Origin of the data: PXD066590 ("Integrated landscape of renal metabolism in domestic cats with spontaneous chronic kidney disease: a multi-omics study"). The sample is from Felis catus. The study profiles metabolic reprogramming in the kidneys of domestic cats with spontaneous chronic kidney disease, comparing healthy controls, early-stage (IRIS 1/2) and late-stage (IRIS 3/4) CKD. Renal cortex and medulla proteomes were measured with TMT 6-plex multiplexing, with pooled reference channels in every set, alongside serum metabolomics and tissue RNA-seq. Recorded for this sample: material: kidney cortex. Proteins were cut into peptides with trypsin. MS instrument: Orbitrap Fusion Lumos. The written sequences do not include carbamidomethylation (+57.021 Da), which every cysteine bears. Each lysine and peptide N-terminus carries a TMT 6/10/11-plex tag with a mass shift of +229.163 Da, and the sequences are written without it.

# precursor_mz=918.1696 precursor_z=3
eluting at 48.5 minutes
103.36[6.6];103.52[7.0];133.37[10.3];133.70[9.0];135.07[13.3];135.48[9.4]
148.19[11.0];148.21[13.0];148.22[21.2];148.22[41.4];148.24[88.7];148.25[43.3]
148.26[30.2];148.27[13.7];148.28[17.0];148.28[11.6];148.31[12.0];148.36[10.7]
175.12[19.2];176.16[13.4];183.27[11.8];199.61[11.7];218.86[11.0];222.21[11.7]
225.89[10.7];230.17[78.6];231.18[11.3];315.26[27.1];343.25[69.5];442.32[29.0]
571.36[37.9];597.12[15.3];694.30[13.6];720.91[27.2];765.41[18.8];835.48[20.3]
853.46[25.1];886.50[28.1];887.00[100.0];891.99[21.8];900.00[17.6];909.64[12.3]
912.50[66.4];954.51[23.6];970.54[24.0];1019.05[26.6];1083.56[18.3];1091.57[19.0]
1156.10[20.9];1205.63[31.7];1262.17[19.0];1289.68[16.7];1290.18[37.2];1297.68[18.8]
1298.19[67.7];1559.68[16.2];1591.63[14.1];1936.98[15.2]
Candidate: LVEVNGENVEKETHQQVVSR (prob. 99%)
Molecular formula: C112[13C]8H200N32[15N]2O39
Precursor mass error: -1.9 ppm
Share of listed intensity explained: 42%
Backbone bonds with an ion: 10 of 19
Taxon: Felis catus
Observed mass: 2751.487 Da
Order taken from the database: V4-E7, N8-E10, Q15-S19
Peak identities:
230.17 → intact tag
343.25 → b1
912.50 → prec-NH3 3+
571.36 → b3
1205.63 → y19 2+
442.32 → b2
720.91 → y10 2+
315.26 → a1
1019.05 → b14 2+
853.46 → y7
970.54 → b7
954.51 → y8
891.99 → y13 2+
1156.10 → y18 2+
835.48 → b11 2+
175.12 → y1
1091.57 → y17 2+
1083.56 → y9
900.00 → b12 2+